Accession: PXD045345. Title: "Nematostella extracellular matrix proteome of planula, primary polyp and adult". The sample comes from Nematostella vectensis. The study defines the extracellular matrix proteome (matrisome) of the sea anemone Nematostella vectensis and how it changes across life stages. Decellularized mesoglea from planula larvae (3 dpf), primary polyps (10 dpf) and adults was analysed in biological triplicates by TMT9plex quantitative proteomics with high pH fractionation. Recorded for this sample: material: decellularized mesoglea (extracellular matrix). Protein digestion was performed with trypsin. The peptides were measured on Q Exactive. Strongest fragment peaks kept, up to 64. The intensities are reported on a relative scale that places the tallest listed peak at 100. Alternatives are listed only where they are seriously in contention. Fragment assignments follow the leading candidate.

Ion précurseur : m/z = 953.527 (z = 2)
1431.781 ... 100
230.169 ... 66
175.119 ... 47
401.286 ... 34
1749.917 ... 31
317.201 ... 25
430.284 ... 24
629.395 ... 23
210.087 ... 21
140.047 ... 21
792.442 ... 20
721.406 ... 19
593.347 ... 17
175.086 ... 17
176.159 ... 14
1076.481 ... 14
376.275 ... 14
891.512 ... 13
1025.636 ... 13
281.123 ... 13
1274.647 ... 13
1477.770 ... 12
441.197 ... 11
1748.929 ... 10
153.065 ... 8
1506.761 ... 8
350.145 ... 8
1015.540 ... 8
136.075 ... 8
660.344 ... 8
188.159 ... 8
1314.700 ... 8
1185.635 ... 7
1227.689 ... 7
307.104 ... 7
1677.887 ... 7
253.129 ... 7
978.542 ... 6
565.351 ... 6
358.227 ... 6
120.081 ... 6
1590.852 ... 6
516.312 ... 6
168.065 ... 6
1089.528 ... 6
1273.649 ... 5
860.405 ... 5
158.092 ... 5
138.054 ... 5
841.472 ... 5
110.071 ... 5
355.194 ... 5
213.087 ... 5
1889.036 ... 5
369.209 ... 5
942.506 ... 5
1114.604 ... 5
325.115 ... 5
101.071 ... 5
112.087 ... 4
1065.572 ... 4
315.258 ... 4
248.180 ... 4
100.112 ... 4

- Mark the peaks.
  immonium Q = 101.071, immonium R-NH3 = 112.087, immonium Y = 136.075, y1-NH3 = 158.092, y1 = 175.119, intact tag = 230.169, b1 = 317.201, y3 = 401.286, b2 = 430.284, int PDID = 441.197, y4 = 516.312, a3 = 565.351, b3 = 593.347, y5 = 629.395, b4 = 721.406, b5 = 792.442, y7 = 841.472, b6 = 891.512, b7 = 978.542, y9 = 1015.540, b8 = 1065.572, y10 = 1114.604, y11 = 1185.635

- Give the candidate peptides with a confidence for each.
  (+229.16)-SLYQAVSSPDIDILR, probability 99%

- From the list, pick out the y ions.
  y1, y3, y4, y5, y7, y9, y10 and y11.

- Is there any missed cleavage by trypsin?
  None.